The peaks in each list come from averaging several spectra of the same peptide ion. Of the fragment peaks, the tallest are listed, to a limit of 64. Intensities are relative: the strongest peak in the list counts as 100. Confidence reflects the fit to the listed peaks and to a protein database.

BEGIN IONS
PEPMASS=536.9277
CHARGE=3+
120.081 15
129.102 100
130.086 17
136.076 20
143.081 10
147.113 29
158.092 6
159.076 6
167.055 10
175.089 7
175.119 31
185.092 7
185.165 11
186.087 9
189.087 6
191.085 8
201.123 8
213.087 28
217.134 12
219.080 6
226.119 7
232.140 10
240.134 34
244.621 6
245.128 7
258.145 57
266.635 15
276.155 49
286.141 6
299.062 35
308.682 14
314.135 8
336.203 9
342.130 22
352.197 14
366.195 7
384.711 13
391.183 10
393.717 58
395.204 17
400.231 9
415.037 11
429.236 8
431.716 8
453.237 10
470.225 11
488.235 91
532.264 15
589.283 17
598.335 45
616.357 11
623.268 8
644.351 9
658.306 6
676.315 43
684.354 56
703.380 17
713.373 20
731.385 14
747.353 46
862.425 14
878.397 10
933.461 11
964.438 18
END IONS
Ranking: {"DKRPFSMASTPDEK": "very strong"}
Monoisotopic mass: 1607.7614 Da | Explained intensity: 60% | Protein match: NAD(P)H-flavin reductase (fre, P0AEN1) | Organism: Escherichia coli | Residues the ladder does not order: D1-R3, P4-F5
Assigned peaks:
- 120.081: imm(F)
- 129.102: y1-H2O
- 130.086: y1-NH3
- 147.113: y1
- 159.076: int(AS)
- 185.092: int(PD-CO)
- 189.087: int(ST)
- 191.085: int(SM-CO)
- 213.087: int(PD)
- 217.134: int(PF-CO)
- 219.080: int(SM)
- 226.119: b2-H2O
- 244.621: y4++
- 245.128: int(PF)
- 258.145: y2-H2O
- 276.155: y2
- 286.141: y5-H2O++
- 314.135: int(TPD)
- 342.130: int(PDE)
- 366.195: b6++
- 391.183: y3
- 400.231: b3
- 431.716: b7++
- 470.225: y4-H2O
- 488.235: y4
- 589.283: y5
- 616.357: a5
- 644.351: b5
- 658.306: y6-H2O
- 676.315: y6
- 703.380: a6
- 713.373: b6-H2O
- 731.385: b6
- 747.353: y7
- 862.425: b7
- 878.397: y8
- 933.461: b8

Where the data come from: Organism(s): Escherichia coli. Fragmentation by HCD.